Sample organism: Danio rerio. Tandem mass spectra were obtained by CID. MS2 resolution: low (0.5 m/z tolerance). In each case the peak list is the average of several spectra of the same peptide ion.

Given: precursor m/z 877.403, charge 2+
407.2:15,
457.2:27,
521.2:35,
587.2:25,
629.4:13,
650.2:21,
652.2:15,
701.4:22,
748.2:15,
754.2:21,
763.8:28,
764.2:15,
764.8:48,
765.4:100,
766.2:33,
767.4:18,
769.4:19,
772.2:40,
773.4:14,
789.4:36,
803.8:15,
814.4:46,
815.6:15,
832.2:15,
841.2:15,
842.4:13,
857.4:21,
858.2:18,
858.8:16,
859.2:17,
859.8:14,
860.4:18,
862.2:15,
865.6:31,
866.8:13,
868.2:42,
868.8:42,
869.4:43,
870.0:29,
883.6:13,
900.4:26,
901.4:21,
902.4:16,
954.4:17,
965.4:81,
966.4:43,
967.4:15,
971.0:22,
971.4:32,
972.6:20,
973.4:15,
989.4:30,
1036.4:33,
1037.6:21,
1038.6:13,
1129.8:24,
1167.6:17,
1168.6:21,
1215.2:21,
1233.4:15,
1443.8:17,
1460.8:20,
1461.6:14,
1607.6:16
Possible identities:
1. NITEEMASLDENIM(+15.99)K (99%)
PTMs: oxidation on M14; Elemental formula: C71H120N18O29S2; Bond coverage: 9 of 14; Order taken from the database: N1-I2, T3-E5, S8-L9, I13-M14
Fragment ions: 407.2 is y3 | 521.2 is y4 | 587.2 is b5 | 650.2 is y5 | 748.2 is y6-NH3 | 763.8 is y13++ | 765.4 is y6 | 789.4 is b7 | 860.4 is y7-H2O | 868.2 is prec-H2O++ | 965.4 is y8 | 966.4 is y8 iso1 | 971.4 is b9-H2O | 972.6 is b9-H2O iso1 | 989.4 is b9 | 1036.4 is y9 | 1037.6 is y9 iso1 | 1167.6 is y10 | 1233.4 is b11 | 1607.6 is b14